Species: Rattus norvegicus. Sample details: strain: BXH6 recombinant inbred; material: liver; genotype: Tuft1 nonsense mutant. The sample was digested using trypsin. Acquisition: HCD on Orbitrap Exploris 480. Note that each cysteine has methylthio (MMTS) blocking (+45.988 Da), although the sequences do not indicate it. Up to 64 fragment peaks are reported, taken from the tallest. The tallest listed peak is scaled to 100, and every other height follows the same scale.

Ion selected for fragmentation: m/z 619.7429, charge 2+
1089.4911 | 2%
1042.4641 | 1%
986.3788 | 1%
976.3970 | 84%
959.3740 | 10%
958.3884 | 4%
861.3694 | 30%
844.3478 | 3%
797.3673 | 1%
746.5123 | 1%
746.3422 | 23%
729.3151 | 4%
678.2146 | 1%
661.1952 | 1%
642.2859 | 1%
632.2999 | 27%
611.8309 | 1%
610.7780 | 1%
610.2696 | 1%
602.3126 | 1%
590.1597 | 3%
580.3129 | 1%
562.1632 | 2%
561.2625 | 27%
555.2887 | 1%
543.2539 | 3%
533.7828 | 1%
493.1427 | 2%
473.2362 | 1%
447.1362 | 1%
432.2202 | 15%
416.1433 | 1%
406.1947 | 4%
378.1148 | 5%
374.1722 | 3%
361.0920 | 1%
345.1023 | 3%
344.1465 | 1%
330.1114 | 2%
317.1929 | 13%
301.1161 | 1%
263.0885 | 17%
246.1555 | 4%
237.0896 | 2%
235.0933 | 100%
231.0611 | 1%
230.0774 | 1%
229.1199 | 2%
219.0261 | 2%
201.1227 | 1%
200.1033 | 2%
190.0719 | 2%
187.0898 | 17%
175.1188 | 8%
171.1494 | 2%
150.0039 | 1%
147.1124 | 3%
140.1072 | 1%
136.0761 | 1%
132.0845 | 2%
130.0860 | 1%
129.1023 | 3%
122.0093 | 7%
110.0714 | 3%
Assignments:
y1 175.1188
y2 246.1555
y3 317.1929
y4 432.2202
y5 561.2625
y6 632.2999
y7 746.3422
y8 861.3694
y9 976.3970
b2 263.0885
b3 378.1148
b4 493.1427
y5-H2O 543.2539
y7-NH3 729.3151
y8-NH3 844.3478
y9-H2O 958.3884
y9-NH3 959.3740
b5-NH3 590.1597
b6-NH3 661.1952
a1 122.0093
a2 235.0933
internal-LD-CO 201.1227
internal-LD 229.1199
internal-DN 230.0774
internal-DD 231.0611
internal-DNA 301.1161
internal-LDD 344.1465
internal-DDN 345.1023
internal-DDNA 416.1433
Peptide call: CLDDNAEDAAR 0.99
PTMs: only the fixed ones | Calculated monoisotopic mass: 1237.4703 Da | Explained intensity: 84% | Source protein: Cytochrome c oxidase assembly factor 6 (Coa6, A0ABK0LE58) | Position in protein: 185-195 | Measured neutral mass: 1237.471 Da | Residues whose order the peaks leave open: C1-L2